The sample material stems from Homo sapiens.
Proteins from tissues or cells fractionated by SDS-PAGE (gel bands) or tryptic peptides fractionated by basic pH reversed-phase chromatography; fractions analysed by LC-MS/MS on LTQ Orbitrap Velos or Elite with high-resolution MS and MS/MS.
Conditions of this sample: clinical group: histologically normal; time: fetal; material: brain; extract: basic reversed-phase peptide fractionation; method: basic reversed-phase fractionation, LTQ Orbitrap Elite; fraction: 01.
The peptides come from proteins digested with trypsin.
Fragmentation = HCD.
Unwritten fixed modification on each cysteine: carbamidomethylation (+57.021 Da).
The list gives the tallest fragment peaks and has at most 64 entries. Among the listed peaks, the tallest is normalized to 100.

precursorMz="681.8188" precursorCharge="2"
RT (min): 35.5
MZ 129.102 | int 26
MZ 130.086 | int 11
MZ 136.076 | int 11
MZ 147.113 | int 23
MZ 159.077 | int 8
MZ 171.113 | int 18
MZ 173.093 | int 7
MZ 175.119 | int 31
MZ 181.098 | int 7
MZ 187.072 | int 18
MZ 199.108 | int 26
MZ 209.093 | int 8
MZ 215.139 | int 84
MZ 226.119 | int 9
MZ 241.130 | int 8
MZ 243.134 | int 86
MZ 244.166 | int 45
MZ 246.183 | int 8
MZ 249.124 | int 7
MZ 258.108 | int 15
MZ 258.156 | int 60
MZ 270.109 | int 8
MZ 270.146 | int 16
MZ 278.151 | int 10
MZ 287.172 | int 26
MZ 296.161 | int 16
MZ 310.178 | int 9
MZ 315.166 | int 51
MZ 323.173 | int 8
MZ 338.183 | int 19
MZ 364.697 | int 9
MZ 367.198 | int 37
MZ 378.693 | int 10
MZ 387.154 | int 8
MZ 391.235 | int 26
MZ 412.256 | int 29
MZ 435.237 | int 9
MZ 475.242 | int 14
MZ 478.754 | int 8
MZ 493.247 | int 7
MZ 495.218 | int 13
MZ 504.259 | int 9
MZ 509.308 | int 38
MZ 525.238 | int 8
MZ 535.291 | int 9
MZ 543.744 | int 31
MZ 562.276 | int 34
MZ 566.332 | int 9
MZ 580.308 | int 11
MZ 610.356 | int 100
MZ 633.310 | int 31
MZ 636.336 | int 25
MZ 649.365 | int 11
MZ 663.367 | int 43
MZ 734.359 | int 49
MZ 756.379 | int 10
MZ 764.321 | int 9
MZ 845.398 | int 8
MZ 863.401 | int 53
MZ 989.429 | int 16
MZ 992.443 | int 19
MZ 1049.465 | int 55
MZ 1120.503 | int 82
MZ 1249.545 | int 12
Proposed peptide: LQ[Deamidated]AGEETASHYR
Probability: 99%
Alternative assignments: n/a
Mods: deamidation on Q2
Elemental formula: C57H87N17O22
Calculated mass: 1361.6212 Da
Matched intensity: 44%
Source protein: Neurochondrin (NCDN, Q9UBB6)
Taxon: Homo sapiens
Order taken from the database: none
Peak identities: 136.08 Imm-Y, 159.08 int. AS, 173.09 int. TA, 175.12 y1, 187.07 int. GE, 215.14 a2, 243.13 b2, 258.11 int. Q[Deamidated]AG, 296.16 b3-H2O, 338.18 y2, 387.15 int. Q[Deamidated]AGE, 475.24 y3, 525.24 y9++, 562.28 y4, 633.31 y5, 734.36 y6, 845.40 y7-H2O, 863.40 y7, 992.44 y8, 1049.47 y9, 1120.50 y10, 1249.55 y11